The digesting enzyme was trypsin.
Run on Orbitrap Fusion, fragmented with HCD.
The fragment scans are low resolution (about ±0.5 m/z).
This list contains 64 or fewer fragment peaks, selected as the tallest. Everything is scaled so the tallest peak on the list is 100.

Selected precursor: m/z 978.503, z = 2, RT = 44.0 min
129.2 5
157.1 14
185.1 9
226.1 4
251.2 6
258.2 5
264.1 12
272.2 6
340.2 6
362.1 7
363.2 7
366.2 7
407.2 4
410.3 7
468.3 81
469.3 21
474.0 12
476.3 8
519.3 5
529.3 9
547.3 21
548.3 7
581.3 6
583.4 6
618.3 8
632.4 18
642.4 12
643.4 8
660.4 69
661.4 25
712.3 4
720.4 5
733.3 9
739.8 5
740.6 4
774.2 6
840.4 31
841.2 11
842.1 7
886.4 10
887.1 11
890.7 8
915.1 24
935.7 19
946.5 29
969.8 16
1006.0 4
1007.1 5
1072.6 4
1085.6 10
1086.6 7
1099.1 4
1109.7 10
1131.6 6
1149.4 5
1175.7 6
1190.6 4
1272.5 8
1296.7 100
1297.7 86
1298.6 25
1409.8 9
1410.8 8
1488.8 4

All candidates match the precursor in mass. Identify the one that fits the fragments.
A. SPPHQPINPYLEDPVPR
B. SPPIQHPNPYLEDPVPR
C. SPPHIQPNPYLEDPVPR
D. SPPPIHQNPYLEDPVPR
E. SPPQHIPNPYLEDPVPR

Option E, SPPQHIPNPYLEDPVPR.

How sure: confident, 99%
Matched peaks:
157.1	a2 or y1-H2O
185.1	b2
264.1	b3-H2O
272.2	y2
410.3	b4
468.3	y4
469.3	y4 13C
519.3	a5
529.3	b5-H2O
547.3	b5
548.3	b5 13C
583.4	y5
632.4	a6
642.4	b6-H2O
660.4	b6
661.4	b6 13C
712.3	y6
886.4	y15²⁺
969.8	precursor-H2O²⁺
1085.6	y9
1086.6	y9 13C
1131.6	b10
1296.7	y11
1297.7	y11 13C
1409.8	y12
1410.8	y12 13C
1488.8	b13